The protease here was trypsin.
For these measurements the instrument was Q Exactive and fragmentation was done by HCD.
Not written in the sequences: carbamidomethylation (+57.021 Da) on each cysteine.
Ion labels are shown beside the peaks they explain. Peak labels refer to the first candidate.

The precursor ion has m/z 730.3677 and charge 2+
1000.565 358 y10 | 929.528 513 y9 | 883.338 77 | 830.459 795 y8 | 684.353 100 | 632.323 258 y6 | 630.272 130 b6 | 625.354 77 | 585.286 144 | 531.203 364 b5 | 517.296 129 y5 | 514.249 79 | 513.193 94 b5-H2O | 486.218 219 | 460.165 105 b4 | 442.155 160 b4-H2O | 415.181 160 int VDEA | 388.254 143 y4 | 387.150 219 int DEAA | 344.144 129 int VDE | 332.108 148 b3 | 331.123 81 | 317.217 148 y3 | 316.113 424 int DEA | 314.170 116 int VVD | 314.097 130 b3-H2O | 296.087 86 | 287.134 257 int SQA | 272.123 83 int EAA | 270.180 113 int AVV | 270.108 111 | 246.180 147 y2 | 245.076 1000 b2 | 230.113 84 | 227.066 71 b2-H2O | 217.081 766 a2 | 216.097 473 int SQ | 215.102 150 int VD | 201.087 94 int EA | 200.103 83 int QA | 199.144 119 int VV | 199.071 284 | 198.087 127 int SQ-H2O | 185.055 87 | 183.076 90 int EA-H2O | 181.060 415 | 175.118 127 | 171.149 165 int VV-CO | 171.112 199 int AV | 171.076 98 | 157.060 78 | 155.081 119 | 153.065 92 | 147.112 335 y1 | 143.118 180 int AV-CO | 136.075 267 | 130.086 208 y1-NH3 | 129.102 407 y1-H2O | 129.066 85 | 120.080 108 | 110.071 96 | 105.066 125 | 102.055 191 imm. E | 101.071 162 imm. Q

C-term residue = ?
That is lysine (K).

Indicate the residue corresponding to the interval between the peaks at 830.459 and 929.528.
Observed 99.069, residue mass 99.068, matched to valine (V).

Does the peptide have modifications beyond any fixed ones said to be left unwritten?
No modification to report.

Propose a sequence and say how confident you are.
{"DESQAVVVDEAAVK": "confident"}

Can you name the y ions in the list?
y1, y2, y3, y4, y5, y6, y8, y9 and y10.

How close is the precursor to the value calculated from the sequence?
Compared with the calculated m/z (730.3674), the error amounts to +0.4 ppm.